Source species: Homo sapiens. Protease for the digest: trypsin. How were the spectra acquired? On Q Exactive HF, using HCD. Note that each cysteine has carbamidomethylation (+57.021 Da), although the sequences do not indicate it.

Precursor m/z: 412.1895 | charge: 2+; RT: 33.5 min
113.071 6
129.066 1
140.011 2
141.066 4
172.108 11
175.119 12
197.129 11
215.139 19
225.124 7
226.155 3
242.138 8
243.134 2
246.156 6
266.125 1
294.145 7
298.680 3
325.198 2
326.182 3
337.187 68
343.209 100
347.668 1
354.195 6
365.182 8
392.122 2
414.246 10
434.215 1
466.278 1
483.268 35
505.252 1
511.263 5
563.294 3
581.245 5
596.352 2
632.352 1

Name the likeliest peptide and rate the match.
ELS(+79.97)APAR
P(correct): 99%

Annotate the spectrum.
| m/z | ion |
|---|---|
| 175.119 | y(1)+ |
| 215.139 | a(2)+ |
| 225.124 | b(2)-H2O+ |
| 242.138 | y(5)-H3PO4++ |
| 243.134 | b(2)+ |
| 246.156 | y(2)+ |
| 298.680 | y(6)-H3PO4++ |
| 325.198 | y(3)-H2O+ |
| 326.182 | y(3)-NH3+ |
| 343.209 | y(3)+ |
| 347.668 | y(6)++ |
| 392.122 | b(3)-H2O+ |
| 414.246 | y(4)+ |
| 483.268 | y(5)-H3PO4+ |
| 581.245 | y(5)+ |
| 596.352 | y(6)-H3PO4+ |

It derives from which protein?
Iron-sulfur cluster assembly enzyme ISCU (ISCU, Q9H1K1), residues 27 to 33.

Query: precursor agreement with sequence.
Taking 412.1891 as the calculated m/z, the error equals +0.9 ppm.